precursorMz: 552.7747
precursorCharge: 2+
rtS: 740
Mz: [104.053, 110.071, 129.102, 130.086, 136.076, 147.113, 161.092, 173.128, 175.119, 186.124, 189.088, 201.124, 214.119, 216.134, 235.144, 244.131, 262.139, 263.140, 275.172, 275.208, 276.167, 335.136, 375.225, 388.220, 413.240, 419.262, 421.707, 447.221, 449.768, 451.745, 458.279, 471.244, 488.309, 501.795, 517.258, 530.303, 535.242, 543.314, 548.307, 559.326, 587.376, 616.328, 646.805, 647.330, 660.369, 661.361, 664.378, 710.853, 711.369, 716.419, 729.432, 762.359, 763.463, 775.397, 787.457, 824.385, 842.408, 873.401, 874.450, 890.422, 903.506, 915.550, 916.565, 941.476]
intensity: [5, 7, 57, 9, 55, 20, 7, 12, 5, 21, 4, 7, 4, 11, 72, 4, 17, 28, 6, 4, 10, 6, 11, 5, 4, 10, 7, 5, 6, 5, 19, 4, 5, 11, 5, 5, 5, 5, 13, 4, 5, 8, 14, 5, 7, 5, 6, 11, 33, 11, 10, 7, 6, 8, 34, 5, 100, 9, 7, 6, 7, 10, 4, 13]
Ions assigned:
y1 +K	147.113
y2 +K	275.208
y4 +GS	419.262
y5 +E	548.307
y6 +Y	711.369
y7 +M	842.408
y7^2+	421.707
y8 +V	941.476
y8^2+	471.244
b2 +YV	263.140
y1-18	129.102
y1-17	130.086
a2	235.144
int(SK)	216.134
Imm-M	104.053
Imm-Y	136.076
Leading candidate: YVMYEGSKK (confidence 99%)
Mods: none
Monoisotopic mass: 1103.5321 Da
Mass error: +2.5 ppm
Share of listed intensity explained: 53%
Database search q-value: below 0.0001
Protein: rRNA (Guanine-N(2)-)-methyltransferase (Celly_0234, F0RH31)
Protein's organism: Cellulophaga lytica
Neutral mass: 1103.535 Da
Probably co-isolated: TSKAEVIIDK [z=2] - b2 189.088, y2 262.139, y3 375.225, b4 388.220, y4 488.309, y5 587.376, b6 616.328, y6 716.419, y7 787.457, y8 915.550

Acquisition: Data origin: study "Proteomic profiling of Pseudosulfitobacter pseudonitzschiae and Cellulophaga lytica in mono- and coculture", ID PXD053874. The study's record names Cellulophaga lytica and Pseudosulfitobacter pseudonitzschiae. Sample details: material: cells from agar colonies; medium: RMAR agar (1.2% agar). Peptides were generated by digestion with trypsin. Spectra from Orbitrap Exploris 480, fragmentation method HCD.